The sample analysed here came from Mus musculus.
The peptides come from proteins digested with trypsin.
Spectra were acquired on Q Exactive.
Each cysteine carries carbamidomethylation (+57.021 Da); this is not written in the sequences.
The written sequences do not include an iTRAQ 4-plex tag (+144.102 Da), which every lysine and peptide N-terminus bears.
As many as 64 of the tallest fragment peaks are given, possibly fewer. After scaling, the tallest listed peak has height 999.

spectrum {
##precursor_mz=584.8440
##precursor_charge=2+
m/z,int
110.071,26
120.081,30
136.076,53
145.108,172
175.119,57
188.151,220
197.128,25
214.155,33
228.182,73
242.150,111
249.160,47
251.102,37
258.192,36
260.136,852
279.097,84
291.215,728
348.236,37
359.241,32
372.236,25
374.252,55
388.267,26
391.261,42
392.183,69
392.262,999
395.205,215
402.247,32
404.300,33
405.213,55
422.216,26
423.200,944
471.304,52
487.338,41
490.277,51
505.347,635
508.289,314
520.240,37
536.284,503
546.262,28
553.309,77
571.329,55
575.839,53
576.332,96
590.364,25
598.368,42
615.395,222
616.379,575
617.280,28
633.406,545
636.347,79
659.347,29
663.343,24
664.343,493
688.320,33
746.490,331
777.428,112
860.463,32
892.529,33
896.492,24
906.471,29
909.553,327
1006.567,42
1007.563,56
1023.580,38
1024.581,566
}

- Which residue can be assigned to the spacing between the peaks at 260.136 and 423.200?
  Measured gap 163.064 versus residue mass 163.063: a match to tyrosine (Y).

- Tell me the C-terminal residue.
  K, lysine.

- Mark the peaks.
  {"imm. Y": 136.076, "intact tag": 145.108, "int. IQ-CO": 214.155, "int. IQ": 242.150, "b1+": 260.136, "y1+": 291.215, "y2-H2O+": 374.252, "y2+": 392.262, "a2+": 395.205, "int. YIQ": 405.213, "b2+": 423.200, "y3-H2O+": 487.338, "y3+": 505.347, "a3+": 508.289, "b3+": 536.284, "precursor-H2O++": 575.839, "precursor-NH3++": 576.332, "y4-H2O+": 615.395, "y4-NH3+": 616.379, "y4+": 633.406, "a4+": 636.347, "b4+": 664.343, "y5+": 746.490, "b5+": 777.428, "b6-H2O+": 860.463, "y6-NH3+": 892.529, "y6+": 909.553}

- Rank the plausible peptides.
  {"DYIQLTK": "99%"}

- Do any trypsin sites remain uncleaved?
  No.

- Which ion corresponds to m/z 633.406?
  m/z 633.406: y4+, the last 4 residues (QLTK), charge 1+.

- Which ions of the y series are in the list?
  y1, y2, y3, y4, y5 and y6.